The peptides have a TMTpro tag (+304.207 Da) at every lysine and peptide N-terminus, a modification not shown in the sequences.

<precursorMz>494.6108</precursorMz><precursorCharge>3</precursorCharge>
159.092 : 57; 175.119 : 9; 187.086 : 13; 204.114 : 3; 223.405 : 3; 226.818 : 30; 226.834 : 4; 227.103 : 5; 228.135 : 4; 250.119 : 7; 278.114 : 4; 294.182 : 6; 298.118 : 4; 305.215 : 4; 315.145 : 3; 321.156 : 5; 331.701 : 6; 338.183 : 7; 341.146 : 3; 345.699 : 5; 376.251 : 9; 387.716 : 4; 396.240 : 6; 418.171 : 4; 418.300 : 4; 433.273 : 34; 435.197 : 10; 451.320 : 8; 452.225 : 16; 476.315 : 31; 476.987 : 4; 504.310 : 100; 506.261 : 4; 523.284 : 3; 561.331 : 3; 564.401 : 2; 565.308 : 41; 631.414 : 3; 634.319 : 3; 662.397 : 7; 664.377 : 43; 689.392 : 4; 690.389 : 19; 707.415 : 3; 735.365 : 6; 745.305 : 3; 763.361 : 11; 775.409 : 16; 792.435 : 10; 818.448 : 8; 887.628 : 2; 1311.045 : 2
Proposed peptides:
  AGAWQVINYR - 0.99
Calculated monoisotopic mass: 1480.8111 Da | Error: -0.4 ppm | Explained intensity: 73% | Backbone bonds with an ion: 9 of 9 | Measured neutral mass: 1480.811 Da | Order taken from the database: none
Assigned peaks:
ion	m/z
y1	175.119
y2	338.183
y3	452.225
y4	565.308
y5	664.377
y6	792.435
b1	376.251
b2	433.273
b3	504.310
b4	690.389
b5	818.448
y2-NH3	321.156
y3-NH3	435.197
y6-NH3	775.409
a3	476.315
a4	662.397
int QV	228.135
int NY-CO	250.119
int NY	278.114
int WQ	315.145
imm(W)	159.092
whole tag	305.215

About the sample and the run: The enzyme used for digestion was trypsin. Tandem mass spectra were obtained on Orbitrap Fusion Lumos.